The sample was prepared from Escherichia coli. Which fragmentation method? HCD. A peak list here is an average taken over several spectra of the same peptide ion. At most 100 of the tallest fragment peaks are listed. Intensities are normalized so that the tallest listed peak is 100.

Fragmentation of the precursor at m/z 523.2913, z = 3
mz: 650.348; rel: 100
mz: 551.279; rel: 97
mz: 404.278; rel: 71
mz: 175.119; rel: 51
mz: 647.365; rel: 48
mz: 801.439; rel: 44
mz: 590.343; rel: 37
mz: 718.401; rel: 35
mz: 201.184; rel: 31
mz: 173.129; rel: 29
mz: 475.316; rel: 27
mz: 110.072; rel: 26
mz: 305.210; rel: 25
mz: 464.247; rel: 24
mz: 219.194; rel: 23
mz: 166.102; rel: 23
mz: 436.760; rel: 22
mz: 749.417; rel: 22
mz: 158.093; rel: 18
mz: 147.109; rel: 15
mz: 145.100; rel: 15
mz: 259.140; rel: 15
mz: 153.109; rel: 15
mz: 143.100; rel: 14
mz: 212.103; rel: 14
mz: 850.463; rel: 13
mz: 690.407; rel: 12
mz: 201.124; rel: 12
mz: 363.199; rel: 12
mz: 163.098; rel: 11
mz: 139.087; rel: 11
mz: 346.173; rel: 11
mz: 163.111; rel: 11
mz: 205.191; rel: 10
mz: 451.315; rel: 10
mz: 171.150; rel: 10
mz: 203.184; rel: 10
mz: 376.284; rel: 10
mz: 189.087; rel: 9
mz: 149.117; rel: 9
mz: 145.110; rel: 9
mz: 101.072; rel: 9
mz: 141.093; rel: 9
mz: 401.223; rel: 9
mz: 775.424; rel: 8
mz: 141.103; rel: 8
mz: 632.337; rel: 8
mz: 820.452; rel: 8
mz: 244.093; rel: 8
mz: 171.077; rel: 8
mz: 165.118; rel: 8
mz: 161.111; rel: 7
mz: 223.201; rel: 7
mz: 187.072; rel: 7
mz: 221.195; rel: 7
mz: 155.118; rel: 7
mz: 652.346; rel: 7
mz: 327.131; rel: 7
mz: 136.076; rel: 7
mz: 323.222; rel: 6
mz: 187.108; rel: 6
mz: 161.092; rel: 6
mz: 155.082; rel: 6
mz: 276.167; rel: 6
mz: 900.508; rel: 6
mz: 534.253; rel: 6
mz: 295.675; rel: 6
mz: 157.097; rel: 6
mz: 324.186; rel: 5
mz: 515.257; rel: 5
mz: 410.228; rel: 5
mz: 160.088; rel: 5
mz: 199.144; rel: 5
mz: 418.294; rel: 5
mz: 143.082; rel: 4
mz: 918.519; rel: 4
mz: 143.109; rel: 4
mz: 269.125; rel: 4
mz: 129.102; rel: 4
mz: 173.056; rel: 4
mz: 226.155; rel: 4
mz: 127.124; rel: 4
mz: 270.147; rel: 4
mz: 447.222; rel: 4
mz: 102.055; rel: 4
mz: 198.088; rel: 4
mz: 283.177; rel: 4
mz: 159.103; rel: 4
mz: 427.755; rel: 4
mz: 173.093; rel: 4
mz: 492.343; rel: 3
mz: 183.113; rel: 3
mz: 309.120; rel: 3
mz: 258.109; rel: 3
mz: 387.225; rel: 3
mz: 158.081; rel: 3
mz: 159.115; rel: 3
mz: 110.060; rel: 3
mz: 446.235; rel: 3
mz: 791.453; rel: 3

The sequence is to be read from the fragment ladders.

The precursor appears at m/z 523.2913 with charge 3+; its neutral mass is 1566.852 Da.

The y-ion series, read from the C-terminus, with a start of 19.018 (water plus a proton):
y1 175.119: +156.101 = R
y2 276.167: +101.048 = T
y3 363.199: +87.032 = S
y4 464.247: +101.048 = T
y5 551.279: +87.032 = S
y6 650.348: +99.069 = V
y7 749.417: +99.069 = V
y8 850.463: +101.046 = T
Taking the last y ion from MH+ leaves 717.40 = a gap, left open

For the b series, read from the N-terminus and start from a proton (1.007):
b1 404.278: +403.271 = V with the terminal +304.21
b2 475.316: +71.038 = A
b3 590.343: +115.027 = D
b4 647.365: +57.022 = G
b5 718.401: +71.036 = A
b7 918.519: +200.118 = a gap, perhaps L/I + S, or T + V

Match = [iTRAQ8plex]-VADGATVVSTSTR, mass (calc.) = 1566.852 Da.

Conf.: secure, 99%
Fragment annotation: 145.100 [internal AT-CO], 155.082 [internal AT-H2O], 158.093 [y1-NH3], 159.115 [internal VS-CO], 161.092 [internal ST-CO], 171.077 [internal ST-H2O], 171.150 [internal VV-CO], 173.056 [internal DG], 173.093 [internal AT], 173.129 [internal TV-CO], 175.119 [y1], 183.113 [internal TV-H2O], 187.072 [internal AD], 187.108 [internal VS], 189.087 [internal ST], 199.144 [internal VV], 201.124 [internal TV], 244.093 [internal ADG], 259.140 [y2-NH3], 276.167 [y2], 305.210 [tag ion], 346.173 [y3-NH3], 363.199 [y3], 376.284 [a1], 387.225 [internal TVVS], 404.278 [b1], 446.235 [y4-H2O], 447.222 [y4-NH3], 464.247 [y4], 475.316 [b2], 534.253 [y5-NH3], 551.279 [y5], 590.343 [b3], 632.337 [y6-H2O], 647.365 [b4], 650.348 [y6], 690.407 [a5], 718.401 [b5], 749.417 [y7], 801.439 [b6-H2O], 850.463 [y8], 900.508 [b7-H2O], 918.519 [b7]